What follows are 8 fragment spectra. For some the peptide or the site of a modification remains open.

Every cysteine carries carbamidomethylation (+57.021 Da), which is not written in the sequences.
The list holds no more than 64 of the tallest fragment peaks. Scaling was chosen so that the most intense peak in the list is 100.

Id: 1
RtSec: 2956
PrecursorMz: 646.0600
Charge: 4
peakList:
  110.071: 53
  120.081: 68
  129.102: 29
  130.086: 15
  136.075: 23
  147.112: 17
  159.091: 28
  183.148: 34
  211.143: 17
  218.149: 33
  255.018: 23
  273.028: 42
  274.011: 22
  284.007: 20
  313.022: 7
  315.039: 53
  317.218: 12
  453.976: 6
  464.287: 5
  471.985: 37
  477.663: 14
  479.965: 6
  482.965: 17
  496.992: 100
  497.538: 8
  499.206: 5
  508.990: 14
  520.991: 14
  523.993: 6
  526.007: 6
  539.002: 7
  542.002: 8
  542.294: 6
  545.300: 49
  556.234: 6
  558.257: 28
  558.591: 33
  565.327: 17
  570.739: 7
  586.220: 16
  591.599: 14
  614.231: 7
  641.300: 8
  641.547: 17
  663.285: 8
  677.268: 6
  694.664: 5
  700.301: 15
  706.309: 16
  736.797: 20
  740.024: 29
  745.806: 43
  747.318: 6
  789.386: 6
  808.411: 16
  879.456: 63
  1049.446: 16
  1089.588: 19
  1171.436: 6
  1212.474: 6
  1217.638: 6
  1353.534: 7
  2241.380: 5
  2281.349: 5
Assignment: (+43.01)-DTCFRCAKCLHPLANETFVAK
Match confidence: 90%
Annotated peaks:
immonium H 110.071
immonium F 120.081
y1-H2O 129.102
y1-NH3 130.086
y1 147.112
y2 218.149
y3 317.218
y4 464.287
y10^2 545.300
y5 565.327
parent-H2O^4 641.547
y7 808.411
y8 879.456
y10 1089.588

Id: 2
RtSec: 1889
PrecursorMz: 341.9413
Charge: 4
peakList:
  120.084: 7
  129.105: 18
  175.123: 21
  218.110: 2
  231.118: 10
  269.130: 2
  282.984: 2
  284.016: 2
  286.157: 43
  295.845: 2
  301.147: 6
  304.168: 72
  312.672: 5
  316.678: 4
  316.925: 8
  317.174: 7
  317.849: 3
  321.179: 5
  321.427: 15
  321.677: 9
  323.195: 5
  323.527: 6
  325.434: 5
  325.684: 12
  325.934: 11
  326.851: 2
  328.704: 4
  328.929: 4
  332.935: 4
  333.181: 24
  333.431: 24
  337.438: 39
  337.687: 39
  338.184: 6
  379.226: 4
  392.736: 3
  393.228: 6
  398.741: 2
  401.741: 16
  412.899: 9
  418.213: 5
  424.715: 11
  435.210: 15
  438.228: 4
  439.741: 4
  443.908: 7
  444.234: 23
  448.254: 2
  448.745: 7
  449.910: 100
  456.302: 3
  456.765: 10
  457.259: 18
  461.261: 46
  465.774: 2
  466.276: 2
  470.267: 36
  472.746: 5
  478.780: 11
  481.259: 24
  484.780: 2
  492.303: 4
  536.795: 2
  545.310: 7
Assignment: KFKLREQMER
Match confidence: 60%
Annotated peaks:
parent-H2O^4 337.438
parent-NH3^4 337.687
y3 435.210
b7-H2O^2 456.765
b7-NH3^2 457.259
b7^2 465.774
b7^2 isotope 466.276

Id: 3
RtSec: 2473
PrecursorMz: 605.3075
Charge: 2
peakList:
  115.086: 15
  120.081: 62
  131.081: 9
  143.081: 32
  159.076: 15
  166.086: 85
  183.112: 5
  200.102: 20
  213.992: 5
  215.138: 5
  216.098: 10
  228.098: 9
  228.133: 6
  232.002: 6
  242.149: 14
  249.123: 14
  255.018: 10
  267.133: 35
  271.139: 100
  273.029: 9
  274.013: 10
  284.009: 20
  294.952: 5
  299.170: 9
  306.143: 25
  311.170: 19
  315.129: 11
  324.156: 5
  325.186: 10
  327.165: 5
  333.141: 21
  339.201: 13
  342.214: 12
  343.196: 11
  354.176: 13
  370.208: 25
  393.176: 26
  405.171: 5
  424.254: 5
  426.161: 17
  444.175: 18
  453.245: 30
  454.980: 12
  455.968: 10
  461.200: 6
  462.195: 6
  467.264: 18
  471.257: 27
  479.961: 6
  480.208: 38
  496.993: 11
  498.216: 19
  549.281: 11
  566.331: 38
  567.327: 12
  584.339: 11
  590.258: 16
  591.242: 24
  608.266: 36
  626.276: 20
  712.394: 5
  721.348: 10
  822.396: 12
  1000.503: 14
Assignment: AAQVTIQSSGTF
Match confidence: 99%
Annotated peaks:
a2 115.086
immonium F 120.081
internal GT-CO 131.081
b2 143.081
internal GT 159.076
y1 166.086
internal AQ 200.102
internal TI 215.138
internal QS 216.098
internal QV 228.133
internal IQ 242.149
y2-H2O 249.123
y2 267.133
b3 271.139
internal AQV 299.170
y3-H2O 306.143
y3 324.156
internal TIQ-H2O 325.186
internal SSGT 333.141
a4 342.214
internal TIQ 343.196
b4 370.208
y4-H2O 393.176
b5-H2O 453.245
b5 471.257
y5-H2O 480.208
y5 498.216
b6-H2O 566.331
b6 584.339
y6-H2O 608.266
y6 626.276
b7 712.394
y7-H2O 721.348
y8-H2O 822.396

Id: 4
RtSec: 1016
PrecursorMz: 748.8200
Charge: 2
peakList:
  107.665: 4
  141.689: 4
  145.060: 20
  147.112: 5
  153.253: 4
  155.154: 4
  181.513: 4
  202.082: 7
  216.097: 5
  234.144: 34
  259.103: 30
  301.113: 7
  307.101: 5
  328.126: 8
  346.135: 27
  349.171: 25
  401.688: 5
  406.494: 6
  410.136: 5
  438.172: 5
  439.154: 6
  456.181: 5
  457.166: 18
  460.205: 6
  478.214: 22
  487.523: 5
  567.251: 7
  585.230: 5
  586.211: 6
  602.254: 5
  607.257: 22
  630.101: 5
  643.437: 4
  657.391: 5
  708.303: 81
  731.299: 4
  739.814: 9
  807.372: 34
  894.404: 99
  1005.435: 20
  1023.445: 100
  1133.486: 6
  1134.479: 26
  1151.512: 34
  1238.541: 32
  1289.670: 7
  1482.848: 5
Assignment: SGNSQESVTEQ(+0.98)DSK
Match confidence: 99%
Annotated peaks:
b2 145.060
y1 147.112
internal NS 202.082
internal SQ 216.097
y2 234.144
b3 259.103
b4-H2O 328.126
b4 346.135
y3 349.171
b5-H2O 456.181
b5-NH3 457.166
y4-H2O 460.205
y4 478.214
y10-H2O^2 567.251
b6-H2O 585.230
b6-NH3 586.211
y5 607.257
y6 708.303
parent-H2O^2 739.814
y7 807.372
y8 894.404
y9-H2O 1005.435
y9 1023.445
y10-H2O 1133.486
y10-NH3 1134.479
y10 1151.512
y11 1238.541

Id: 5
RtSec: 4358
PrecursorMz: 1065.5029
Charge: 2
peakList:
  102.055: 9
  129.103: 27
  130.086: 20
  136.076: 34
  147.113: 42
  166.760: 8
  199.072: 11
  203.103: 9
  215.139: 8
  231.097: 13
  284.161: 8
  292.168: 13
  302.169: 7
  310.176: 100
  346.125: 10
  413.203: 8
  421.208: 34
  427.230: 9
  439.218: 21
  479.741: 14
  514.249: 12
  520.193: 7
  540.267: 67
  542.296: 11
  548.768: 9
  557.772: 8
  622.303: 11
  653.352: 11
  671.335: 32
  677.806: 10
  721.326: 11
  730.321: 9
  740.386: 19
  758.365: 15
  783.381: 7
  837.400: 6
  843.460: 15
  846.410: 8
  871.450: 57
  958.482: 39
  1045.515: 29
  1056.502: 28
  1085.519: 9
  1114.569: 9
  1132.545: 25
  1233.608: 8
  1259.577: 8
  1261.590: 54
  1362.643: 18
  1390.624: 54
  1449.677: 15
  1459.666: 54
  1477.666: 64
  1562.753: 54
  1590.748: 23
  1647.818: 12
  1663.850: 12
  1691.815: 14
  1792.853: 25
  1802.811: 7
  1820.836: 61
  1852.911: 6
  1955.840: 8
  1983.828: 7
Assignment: (+42.01)-RETIESLSSSEESITEYK
Match confidence: 99%
Annotated peaks:
immonium E 102.055
y1-H2O 129.103
y1-NH3 130.086
immonium Y 136.076
y1 147.113
internal ET-CO 203.103
internal TI 215.139
internal ET 231.097
internal SIT-H2O 284.161
internal SIT 302.169
y2 310.176
internal SEE 346.125
y3-H2O 421.208
y3 439.218
b9-H2O^2 514.249
y4 540.267
b4 542.296
b10-H2O^2 557.772
b11-H2O^2 622.303
y5 653.352
b5 671.335
b13-H2O^2 730.321
y6 740.386
b6 758.365
b15-H2O^2 837.400
a7 843.460
b15^2 846.410
b7 871.450
b8 958.482
b9 1045.515
parent-H2O^2 1056.502
b10 1132.545
y11 1259.577
b11 1261.590
a12 1362.643
b12 1390.624
a13 1449.677
y13 1459.666
b13 1477.666
a14 1562.753
b14 1590.748
b15 1691.815
a16 1792.853
b16-H2O 1802.811
b16 1820.836

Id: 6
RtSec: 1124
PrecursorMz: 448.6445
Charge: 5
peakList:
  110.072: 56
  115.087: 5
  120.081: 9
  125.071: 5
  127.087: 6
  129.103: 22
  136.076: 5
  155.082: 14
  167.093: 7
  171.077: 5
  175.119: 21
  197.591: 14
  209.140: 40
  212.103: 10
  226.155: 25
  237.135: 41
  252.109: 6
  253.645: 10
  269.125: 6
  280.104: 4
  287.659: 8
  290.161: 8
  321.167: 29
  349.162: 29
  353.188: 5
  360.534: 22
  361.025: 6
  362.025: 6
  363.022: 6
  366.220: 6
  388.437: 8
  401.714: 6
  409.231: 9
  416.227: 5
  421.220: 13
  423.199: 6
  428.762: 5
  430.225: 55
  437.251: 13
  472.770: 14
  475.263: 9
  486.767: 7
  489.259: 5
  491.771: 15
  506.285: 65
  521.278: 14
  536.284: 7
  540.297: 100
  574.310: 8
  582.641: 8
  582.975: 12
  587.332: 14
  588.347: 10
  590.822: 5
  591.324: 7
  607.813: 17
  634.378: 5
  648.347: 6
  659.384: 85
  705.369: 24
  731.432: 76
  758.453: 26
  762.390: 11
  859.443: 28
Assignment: PGGPKPGGGPGLSTPGGHPKPPHR
Match confidence: 99%
Annotated peaks:
immonium H 110.072
a2 127.087
b2 155.082
y1 175.119
b3 212.103
internal PK 226.155
internal GGH 252.109
y4^2 253.645
internal PGGG 269.125
internal PGGH 349.162
b9^2 353.188
y10^3 360.534
y6^2 366.220
b10^2 401.714
y3 409.231
b11-H2O^2 421.220
internal PGGGPG 423.199
b11^2 430.225
b5 437.251
b12^2 486.767
y4-NH3 489.259
y9^2 491.771
y4 506.285
b13-H2O^2 521.278
y10^2 540.297
internal PGGHPK 574.310
y11^2 590.822
b7 591.324
y5 634.378
b8 648.347
b9 705.369
y6 731.432
b11 859.443

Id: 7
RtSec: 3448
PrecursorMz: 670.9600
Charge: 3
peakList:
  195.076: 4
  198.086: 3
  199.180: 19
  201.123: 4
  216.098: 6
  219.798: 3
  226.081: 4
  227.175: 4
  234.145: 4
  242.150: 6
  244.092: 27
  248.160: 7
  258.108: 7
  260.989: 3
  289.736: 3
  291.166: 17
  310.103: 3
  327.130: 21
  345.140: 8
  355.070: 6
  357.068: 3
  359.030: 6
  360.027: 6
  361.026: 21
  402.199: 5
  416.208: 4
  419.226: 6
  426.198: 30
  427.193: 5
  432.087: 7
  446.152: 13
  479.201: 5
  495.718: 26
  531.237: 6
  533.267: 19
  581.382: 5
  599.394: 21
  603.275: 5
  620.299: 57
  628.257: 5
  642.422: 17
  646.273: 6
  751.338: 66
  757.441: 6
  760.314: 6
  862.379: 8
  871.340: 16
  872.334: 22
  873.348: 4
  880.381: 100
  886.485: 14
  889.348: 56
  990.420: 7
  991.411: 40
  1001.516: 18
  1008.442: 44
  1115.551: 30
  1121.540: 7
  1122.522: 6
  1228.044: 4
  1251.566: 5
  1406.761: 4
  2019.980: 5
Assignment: DQTVSDNELQEMSNQGSK via the M+1 peak
Match confidence: 90%
Annotated peaks:
internal TV 201.123
a2 216.098
b2-H2O 226.081
y2 234.145
internal LQ 242.150
b2 244.092
internal QE 258.108
y3 291.166
b3-H2O 327.130
b3 345.140
y4-NH3 402.199
y4 419.226
b4-H2O 426.198
internal SDNE 446.152
y9-H2O^2 495.718
b5 531.237
y5 533.267
y6-NH3 603.275
y6 620.299
b6-H2O 628.257
b6 646.273
y7 751.338
b7 760.314
y8-H2O 862.379
b8-H2O 871.340
b8-NH3 872.334
y8 880.381
b8 889.348
y9-H2O 990.420
y9-NH3 991.411
y9 1008.442

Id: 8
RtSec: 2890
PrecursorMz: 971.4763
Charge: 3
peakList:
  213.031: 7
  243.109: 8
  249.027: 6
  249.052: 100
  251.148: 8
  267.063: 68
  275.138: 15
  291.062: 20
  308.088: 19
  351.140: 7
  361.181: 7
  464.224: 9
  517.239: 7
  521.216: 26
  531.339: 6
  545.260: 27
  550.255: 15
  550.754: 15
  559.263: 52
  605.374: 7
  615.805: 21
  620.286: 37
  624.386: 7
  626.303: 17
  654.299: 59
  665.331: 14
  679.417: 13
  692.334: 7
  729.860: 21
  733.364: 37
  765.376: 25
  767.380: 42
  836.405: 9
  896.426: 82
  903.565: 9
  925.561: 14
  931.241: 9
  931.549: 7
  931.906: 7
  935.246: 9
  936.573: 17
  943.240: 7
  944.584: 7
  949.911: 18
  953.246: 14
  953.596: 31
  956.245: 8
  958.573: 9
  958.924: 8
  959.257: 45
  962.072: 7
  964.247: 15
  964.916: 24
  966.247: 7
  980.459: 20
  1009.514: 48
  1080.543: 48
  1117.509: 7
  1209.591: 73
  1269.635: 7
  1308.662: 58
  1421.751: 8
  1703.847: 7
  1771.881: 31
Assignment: PAAAFVN(+0.98)QHLCGSHLVEALYLVCGER
Match confidence: 55%
Also possible: PAAAFVNQ(+0.98)HLCGSHLVEALYLVCGER 30%
Annotated peaks (top candidate):
y3 361.181
y4 521.216
y5 620.286
y6 733.364
y7 896.426
y8 1009.514
y9 1080.543
y10 1209.591
y11 1308.662
y12 1421.751
b16 1703.847

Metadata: Origin (species): Homo sapiens. The technique used to fragment the peptides was HCD.